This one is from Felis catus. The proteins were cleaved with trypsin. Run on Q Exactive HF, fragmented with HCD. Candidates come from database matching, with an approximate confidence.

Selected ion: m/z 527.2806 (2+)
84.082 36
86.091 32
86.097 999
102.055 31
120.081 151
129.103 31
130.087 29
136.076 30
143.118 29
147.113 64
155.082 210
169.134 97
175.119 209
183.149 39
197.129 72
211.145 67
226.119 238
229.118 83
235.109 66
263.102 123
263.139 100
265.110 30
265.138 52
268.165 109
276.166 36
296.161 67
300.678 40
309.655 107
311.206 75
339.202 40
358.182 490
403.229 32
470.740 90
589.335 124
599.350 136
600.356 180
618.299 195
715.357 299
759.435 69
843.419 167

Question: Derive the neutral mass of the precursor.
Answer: M = (m/z − 1.00728) × 2 = 1052.547 Da.

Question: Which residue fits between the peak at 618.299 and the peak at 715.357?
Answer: The spacing comes out at 97.058. That corresponds to proline (P), residue mass 97.053.

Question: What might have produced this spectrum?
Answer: {"IPGAPPASMGR": "high"}

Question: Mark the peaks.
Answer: 86.097 Imm-L/I, 155.082 int(PG), 175.119 y1, 183.149 a2, 211.145 b2, 226.119 int(PGA), 268.165 b3, 309.655 y6^2+, 311.206 a4, 339.202 b4, 358.182 y7^2+, 470.740 y10^2+, 618.299 y6, 715.357 y7, 843.419 y9

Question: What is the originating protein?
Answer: Rab GDP dissociation inhibitor (GDI2, A0ABI7Y7N5), residues 58 to 68.

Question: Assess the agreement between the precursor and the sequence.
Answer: The theoretical value, m/z 527.2791, yields a relative error of +2.8 ppm.

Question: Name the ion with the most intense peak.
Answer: The ion Imm-L/I gives the peak at m/z 86.097; it corresponds to the immonium ion of leucine or isoleucine.

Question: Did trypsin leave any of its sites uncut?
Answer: Missed sites: 0.